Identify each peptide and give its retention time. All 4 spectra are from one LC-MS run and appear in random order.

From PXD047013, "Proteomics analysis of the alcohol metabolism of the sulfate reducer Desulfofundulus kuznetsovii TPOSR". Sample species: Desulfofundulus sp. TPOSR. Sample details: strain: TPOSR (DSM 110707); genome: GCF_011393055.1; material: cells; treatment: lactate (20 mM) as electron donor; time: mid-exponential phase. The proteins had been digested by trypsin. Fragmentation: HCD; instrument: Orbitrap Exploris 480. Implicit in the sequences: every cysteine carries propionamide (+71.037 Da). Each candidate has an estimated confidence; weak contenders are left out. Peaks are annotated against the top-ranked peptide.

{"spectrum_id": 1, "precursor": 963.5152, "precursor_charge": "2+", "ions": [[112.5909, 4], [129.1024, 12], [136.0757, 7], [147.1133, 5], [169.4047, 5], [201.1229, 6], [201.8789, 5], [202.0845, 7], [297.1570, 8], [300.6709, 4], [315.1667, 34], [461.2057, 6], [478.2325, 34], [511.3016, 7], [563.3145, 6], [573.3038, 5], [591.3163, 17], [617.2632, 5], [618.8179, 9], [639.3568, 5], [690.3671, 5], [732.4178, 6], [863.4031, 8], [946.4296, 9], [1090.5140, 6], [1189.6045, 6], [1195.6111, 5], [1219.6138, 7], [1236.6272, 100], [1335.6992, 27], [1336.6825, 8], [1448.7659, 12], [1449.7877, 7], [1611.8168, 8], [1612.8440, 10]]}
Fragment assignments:
ion	m/z
y1 +K	147.11
y4 +HNL	511.30
y5 +Q	639.36
y10	1236.63
y10++	618.82
y11 +V	1335.70
y12 +I	1448.77
b2 +NS	202.08
b3 +L	315.17
b4 +Y	478.23
b5 +I	591.32
y1-H2O	129.10
y10-NH3	1219.61
b3-H2O	297.16
b4-NH3	461.21
b5-H2O	573.30
int. SL	201.12
imm(Y)	136.08
Assignment: NSLYIVPEELEQHNLK
ID confidence: 0.90
RT (min): 38.5

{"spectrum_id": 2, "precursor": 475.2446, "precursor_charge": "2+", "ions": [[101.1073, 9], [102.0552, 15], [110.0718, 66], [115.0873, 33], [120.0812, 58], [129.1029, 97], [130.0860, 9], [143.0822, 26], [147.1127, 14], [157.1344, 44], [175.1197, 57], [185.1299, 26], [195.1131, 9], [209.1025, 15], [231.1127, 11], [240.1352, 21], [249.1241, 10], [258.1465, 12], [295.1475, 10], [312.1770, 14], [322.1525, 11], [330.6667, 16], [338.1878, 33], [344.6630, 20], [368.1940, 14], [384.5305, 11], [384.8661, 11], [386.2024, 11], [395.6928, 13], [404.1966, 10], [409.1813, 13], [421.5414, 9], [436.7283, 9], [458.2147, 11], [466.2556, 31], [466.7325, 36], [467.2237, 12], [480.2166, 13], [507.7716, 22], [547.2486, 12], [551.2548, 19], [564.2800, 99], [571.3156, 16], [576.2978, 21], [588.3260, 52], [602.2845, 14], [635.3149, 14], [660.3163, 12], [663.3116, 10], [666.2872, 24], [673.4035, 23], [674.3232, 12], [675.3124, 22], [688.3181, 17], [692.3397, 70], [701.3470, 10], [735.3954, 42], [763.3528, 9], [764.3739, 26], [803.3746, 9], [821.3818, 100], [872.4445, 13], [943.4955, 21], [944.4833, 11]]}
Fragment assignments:
ion	m/z
y1 +R	175.12
y2 +Y	338.19
y3 +E	467.22
y4 +P	564.28
y5 +Q	692.34
y6 +E	821.38
b2 +KE	258.15
b3 +Q	386.20
y4-NH3	547.25
y5-H2O	674.32
y5-NH3	675.31
y6-H2O	803.37
b2-H2O	240.14
b3-H2O	368.19
a1	101.11
p-NH3++	466.73
imm(E)	102.06
Assignment: KEQPEYR
ID confidence: 0.99
RT (min): 13.7

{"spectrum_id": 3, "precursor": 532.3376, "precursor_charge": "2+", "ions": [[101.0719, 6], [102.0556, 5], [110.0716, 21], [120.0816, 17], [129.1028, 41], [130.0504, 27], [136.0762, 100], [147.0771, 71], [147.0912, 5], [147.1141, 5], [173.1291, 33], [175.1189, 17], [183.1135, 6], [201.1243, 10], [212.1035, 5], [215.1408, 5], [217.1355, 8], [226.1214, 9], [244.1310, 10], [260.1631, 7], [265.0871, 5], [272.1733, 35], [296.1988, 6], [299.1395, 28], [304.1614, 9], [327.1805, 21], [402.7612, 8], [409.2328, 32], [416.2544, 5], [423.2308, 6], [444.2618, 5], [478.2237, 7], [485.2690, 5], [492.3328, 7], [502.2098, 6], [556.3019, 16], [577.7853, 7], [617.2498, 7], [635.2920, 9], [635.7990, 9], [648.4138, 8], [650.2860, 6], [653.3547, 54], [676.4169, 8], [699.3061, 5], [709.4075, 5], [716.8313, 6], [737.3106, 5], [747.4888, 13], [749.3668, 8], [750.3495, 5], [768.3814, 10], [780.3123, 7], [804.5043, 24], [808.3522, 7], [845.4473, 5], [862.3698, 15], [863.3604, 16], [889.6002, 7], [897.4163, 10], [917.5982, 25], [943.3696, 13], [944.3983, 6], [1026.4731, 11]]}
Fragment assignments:
ion	m/z
y1 +Q	147.08
y2 +L	260.16
y4 +VG	416.25
y7 +HGV	709.41
b4	492.33
b6 +GV	648.41
b7 +V	747.49
b8 +G	804.50
b8++	402.76
b9 +L	917.60
y1-NH3	130.05
a9	889.60
imm(Q)	101.07
imm(H)	110.07
Assignment: KLIHGVVGLQ
ID confidence: 0.99
RT (min): 20.9

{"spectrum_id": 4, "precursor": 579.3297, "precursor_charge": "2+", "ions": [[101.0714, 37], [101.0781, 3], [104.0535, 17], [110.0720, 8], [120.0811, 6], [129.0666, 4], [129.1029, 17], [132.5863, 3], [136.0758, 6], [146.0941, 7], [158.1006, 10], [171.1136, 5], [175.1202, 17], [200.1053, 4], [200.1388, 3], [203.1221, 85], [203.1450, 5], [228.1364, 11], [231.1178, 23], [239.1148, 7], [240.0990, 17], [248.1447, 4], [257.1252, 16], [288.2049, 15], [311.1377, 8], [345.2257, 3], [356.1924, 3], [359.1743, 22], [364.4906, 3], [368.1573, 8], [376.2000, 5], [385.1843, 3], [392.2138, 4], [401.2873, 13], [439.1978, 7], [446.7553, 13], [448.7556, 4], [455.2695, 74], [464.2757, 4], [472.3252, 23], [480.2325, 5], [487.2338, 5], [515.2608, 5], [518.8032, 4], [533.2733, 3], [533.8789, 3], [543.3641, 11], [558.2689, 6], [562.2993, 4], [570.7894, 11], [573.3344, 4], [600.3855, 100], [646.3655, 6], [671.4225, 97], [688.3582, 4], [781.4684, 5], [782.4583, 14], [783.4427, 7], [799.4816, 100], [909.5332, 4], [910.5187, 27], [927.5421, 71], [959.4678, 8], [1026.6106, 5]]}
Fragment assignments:
ion	m/z
y1 +R	175.12
y2 +L	288.20
y3 +I	401.29
y4 +A	472.33
y5 +A	543.36
y6 +G	600.39
y7 +A	671.42
y8 +Q	799.48
y9 +Q	927.54
y9++	464.28
y10 +V	1026.61
b2 +MV	231.12
b3 +Q	359.17
b4 +Q	487.23
b5 +A	558.27
y8-NH3	782.46
y9-NH3	910.52
a2	203.12
int. AG	129.07
int. QA	200.11
int. VQ-CO	200.14
int. VQ	228.14
int. QQ	257.13
int. VQQ	356.19
int. QQAG	385.18
imm(Q)	101.07
imm(M)	104.05
Assignment: MVQQAGAAILR
ID confidence: 0.99
RT (min): 21.5